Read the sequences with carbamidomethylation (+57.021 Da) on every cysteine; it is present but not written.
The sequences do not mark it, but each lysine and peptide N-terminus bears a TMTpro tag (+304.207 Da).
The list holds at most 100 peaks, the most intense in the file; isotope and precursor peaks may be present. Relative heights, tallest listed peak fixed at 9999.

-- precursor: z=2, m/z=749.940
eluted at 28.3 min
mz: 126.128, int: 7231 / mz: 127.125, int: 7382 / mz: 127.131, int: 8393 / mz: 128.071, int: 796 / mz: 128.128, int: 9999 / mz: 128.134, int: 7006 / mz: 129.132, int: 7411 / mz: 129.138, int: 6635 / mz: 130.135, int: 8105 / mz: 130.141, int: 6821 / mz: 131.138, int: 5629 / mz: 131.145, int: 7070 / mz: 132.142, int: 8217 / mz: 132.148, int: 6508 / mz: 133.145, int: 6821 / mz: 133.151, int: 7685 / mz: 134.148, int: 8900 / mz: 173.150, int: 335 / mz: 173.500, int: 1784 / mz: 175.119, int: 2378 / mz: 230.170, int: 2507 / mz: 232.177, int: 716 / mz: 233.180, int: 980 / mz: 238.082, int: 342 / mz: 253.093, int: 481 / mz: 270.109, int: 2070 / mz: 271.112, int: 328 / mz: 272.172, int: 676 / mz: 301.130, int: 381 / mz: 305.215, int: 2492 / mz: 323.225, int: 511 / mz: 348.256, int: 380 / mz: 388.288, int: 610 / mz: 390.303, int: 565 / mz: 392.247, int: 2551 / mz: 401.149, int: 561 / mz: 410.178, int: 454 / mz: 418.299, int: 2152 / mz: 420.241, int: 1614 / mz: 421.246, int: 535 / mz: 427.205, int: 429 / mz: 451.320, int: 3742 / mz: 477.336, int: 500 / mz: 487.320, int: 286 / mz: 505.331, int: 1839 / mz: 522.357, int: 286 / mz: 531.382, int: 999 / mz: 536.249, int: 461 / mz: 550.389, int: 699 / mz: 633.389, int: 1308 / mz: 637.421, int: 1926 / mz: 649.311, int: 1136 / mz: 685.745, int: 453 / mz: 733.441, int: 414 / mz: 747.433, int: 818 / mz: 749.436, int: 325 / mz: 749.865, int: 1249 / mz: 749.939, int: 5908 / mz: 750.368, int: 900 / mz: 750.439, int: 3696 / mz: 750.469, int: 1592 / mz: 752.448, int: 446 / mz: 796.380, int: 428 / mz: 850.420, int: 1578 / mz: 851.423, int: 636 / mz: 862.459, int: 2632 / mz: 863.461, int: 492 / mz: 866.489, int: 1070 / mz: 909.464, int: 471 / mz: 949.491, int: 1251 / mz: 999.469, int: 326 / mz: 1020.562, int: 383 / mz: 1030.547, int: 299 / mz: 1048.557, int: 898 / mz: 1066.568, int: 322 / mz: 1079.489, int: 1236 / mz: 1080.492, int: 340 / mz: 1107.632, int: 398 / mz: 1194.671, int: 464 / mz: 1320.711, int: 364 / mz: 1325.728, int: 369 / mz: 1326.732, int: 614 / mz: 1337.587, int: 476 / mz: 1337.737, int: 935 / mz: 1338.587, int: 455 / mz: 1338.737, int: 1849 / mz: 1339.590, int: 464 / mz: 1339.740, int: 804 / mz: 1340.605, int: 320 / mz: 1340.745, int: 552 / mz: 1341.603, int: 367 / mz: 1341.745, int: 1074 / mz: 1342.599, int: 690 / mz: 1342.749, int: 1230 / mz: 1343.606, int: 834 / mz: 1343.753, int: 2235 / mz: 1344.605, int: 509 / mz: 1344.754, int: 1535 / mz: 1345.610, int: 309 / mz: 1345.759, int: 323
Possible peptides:
  SLQNDSVK (prob. 99%)
Mods: only the fixed ones; Elemental formula: C52[13C]14H113N13[15N]4O21; Calculated monoisotopic mass: 1497.8648 Da; Share of listed intensity explained: 75%; Bonds covered: 7 of 7; Protein's organism: Rattus norvegicus; Measured neutral mass: 1497.865 Da; Order not fixed by the main ion series: none
Interpreted peaks: 126.128 is reporter | 127.125 is reporter | 127.131 is reporter | 128.128 is reporter | 128.134 is reporter | 129.132 is reporter | 129.138 is reporter | 130.135 is reporter | 130.141 is reporter | 131.138 is reporter | 131.145 is reporter | 132.142 is reporter | 132.148 is reporter | 133.145 is reporter | 133.151 is reporter | 134.148 is reporter | 305.215 is whole tag | 392.247 is b1+ | 451.320 is y1+ | 477.336 is a2+ | 487.320 is b2-H2O+ | 505.331 is b2+ | 550.389 is y2+ | 633.389 is b3+ | 637.421 is y3+ | 747.433 is b4+ | 749.939 is prec++ | 750.439 is prec++ isotope | 752.448 is y4+ | 862.459 is b5+ | 863.461 is b5+ isotope | 866.489 is y5+ | 949.491 is b6+ | 1020.562 is a7+ | 1030.547 is b7-H2O+ | 1048.557 is b7+ | 1107.632 is y7+

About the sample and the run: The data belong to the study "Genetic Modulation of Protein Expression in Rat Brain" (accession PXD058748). The material is from Rattus norvegicus. Protease: trypsin. MS2 spectra: HCD, acquired on Orbitrap Fusion.